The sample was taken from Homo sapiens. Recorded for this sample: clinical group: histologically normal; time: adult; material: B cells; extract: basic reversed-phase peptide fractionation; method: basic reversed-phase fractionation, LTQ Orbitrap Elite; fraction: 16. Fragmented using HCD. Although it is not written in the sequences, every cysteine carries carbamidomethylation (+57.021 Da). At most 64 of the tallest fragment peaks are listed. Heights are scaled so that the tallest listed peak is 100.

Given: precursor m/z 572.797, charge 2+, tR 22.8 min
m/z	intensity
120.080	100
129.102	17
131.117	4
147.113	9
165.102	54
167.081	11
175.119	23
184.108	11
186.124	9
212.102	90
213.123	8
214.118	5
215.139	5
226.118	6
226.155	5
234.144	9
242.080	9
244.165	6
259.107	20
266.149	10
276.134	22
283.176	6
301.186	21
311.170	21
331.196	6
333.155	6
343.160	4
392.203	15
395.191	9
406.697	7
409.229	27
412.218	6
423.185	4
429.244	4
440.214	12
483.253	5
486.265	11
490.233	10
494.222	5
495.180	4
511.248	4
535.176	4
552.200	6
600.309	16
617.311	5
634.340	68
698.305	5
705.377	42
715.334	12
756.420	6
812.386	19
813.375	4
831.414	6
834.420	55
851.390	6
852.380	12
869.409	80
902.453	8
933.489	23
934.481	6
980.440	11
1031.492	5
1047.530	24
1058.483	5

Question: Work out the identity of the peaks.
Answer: 175.119 -> y1 +R | 409.229 -> y3 +PH | 634.340 -> y5 +PQ | 705.377 -> y6 +A | 834.420 -> y7 +E | 933.489 -> y8 +V | 1047.530 -> y9 +N | 212.102 -> b2 +PN | 311.170 -> b3 +V | 440.214 -> b4 +E | 511.248 -> b5 +A | 392.203 -> y3-NH3 | 617.311 -> y5-NH3 | 423.185 -> b4-NH3 | 494.222 -> b5-NH3 | 184.108 -> a2 | 283.176 -> a3 | 412.218 -> a4 | 483.253 -> a5 | 186.124 -> internal NV-CO | 214.118 -> internal NV | 226.118 -> internal PQ | 343.160 -> internal NVE

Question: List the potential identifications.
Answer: PNVEAPQPHR (confidence 99%)